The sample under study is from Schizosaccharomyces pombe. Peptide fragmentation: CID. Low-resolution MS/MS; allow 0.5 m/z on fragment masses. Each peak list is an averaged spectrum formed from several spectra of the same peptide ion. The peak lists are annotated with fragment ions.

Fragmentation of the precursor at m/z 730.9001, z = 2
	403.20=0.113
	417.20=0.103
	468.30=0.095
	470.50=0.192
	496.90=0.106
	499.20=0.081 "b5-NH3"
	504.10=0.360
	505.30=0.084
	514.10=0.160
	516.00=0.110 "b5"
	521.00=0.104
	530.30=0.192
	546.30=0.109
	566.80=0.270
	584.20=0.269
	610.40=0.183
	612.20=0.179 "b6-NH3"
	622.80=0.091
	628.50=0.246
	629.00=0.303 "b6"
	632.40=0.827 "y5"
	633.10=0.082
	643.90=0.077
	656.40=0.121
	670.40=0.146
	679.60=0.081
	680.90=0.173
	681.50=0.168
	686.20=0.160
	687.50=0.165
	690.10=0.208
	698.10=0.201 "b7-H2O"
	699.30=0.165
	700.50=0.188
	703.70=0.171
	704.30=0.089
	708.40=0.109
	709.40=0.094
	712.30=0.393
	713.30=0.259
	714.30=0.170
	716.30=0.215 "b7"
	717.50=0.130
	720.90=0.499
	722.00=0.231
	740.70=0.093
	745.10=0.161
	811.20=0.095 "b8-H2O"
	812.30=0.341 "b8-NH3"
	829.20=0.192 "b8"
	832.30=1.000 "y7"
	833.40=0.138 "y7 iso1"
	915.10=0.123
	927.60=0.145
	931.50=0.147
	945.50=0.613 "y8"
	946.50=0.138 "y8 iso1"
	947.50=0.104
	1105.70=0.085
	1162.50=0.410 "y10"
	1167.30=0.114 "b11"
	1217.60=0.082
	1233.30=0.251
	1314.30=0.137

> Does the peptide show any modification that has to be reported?
Yes: carbamidomethylation on C5.

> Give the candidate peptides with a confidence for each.
LNAGC(+57.02)LSLPQLFK
How sure: 99%
Other contenders: none found

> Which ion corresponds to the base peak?
The peak at m/z 832.30 is y7: the last 7 residues (SLPQLFK), charge 1+.